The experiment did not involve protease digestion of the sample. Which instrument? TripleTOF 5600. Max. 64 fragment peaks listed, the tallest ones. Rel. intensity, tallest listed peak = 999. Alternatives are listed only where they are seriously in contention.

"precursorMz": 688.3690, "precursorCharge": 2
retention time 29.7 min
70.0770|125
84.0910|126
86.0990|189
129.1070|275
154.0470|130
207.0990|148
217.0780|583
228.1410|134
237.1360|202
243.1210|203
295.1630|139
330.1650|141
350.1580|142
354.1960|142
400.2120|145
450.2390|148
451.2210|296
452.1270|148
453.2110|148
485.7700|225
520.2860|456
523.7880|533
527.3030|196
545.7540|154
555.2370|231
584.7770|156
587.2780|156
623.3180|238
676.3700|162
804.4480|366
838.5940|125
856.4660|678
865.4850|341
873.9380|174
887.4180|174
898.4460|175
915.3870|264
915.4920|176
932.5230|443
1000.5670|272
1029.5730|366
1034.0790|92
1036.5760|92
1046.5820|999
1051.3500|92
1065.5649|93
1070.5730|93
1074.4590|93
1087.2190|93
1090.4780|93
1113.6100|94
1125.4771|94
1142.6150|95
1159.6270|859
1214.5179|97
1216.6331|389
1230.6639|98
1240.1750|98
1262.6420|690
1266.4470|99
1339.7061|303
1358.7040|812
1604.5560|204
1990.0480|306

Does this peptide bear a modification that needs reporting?
No reportable modification.

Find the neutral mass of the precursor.
Result 1374.723 Da; calc: (m/z − 1.00728) × 2.

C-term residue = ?
Residue: leucine or isoleucine (L/I).

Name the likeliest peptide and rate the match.
#1 SELNQKRPQYI (confident, 99%)

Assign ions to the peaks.
immonium L/I (86.0990) | b2 (217.0780) | y2 (295.1630) | b3 (330.1650) | y4 (520.2860) | y8^2+ (523.7880) | internal NQKR (527.3030) | b5-17 (555.2370) | y5 (676.3700) | b7 (856.4660) | y7-17 (915.4920) | y7 (932.5230) | y8 (1046.5820) | y9-17 (1142.6150)